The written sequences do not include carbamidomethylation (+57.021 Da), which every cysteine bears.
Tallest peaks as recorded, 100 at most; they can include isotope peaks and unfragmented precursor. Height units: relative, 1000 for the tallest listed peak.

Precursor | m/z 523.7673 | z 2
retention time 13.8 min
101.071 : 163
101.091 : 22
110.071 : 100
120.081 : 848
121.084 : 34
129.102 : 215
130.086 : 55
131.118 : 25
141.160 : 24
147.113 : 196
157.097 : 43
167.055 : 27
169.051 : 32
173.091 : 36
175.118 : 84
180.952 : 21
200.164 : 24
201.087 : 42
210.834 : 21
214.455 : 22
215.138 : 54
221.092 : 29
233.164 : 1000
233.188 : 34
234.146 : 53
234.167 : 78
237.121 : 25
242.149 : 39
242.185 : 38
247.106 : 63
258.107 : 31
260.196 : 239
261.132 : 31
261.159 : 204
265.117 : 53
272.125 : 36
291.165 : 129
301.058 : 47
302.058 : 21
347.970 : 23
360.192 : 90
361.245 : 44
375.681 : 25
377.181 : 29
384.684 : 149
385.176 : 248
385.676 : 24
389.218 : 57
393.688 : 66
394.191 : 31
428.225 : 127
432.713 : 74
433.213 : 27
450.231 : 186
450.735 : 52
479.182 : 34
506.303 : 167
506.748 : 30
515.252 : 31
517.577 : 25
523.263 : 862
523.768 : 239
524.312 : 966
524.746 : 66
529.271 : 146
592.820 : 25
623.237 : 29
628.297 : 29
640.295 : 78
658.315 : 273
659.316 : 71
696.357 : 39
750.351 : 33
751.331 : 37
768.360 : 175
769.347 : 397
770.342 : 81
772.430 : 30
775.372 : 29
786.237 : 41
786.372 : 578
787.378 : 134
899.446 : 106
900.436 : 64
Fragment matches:
233.164	a2
120.081	imm(F)
786.372	y7
769.347	y7-NH3
658.315	y6
385.176	y7-NH3^2+
523.768	precursor^2+
129.102	y1-H2O
261.159	b2
147.113	y1
450.231	y8^2+
768.360	y7-H2O
101.071	imm(Q)
384.684	y7-H2O^2+
529.271	y5
787.378	y7 13C
291.165	y3
428.225	y4
899.446	y8
110.071	imm(H)
234.167	a2 13C
659.316	y6 13C
393.688	y7^2+
389.218	b3
130.086	y1-NH3
234.146	y2
450.735	y8^2+ 13C
242.149	int. LQ
121.084	imm(F) 13C
258.107	int. QE
515.252	precursor-NH3^2+
394.191	y7^2+ 13C
385.676	y7-NH3^2+ 13C
First choice: FLQETHGSK (0.99)
Modified residues: none | Explained intensity: 61% | Bond coverage: 8 of 8 | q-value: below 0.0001 | Taxon: Marchantia polymorpha | Precursor neutral mass: 1045.520 Da | Order not shown by the fragments: none

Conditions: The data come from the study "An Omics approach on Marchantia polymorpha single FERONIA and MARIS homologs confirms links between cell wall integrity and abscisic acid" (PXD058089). Species sampled: Marchantia polymorpha. Sample conditions: run type: fraction series; material: thallus with rhizoids; pooled conditions: Tak-1, Tak-2, Mpfer-1, Mpmri-1; extract: strong cation exchange fractionation; fraction: SCX fraction 8. Proteins were proteolysed with trypsin. Recorded with HCD fragmentation (instrument: Q Exactive Plus).